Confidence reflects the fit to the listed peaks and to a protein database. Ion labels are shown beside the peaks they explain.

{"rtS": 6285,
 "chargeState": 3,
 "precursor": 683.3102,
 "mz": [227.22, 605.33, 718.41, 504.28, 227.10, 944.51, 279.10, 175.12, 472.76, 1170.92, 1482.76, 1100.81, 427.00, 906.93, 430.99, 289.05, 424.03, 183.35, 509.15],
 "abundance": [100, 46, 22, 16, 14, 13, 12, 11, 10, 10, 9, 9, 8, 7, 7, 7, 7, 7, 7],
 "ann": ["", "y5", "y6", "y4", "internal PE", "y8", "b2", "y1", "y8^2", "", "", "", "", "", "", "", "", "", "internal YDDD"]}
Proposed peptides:
  YDFGIYDDDPEITTLDR, 0.90
Chemical formula: C91H130N20O34 | Calculated mass: 2046.9058 Da | Explained intensity: 47% | Bond coverage: 6 of 16 | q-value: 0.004 | Species: Danio rerio | Residues whose order the peaks leave open: Y1-D2, F3-D9, P10-E11, T14-D16

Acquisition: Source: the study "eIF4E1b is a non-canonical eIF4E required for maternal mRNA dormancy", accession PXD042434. The sample comes from Danio rerio. Peptides were generated by digestion with trypsin. Fragmented using HCD.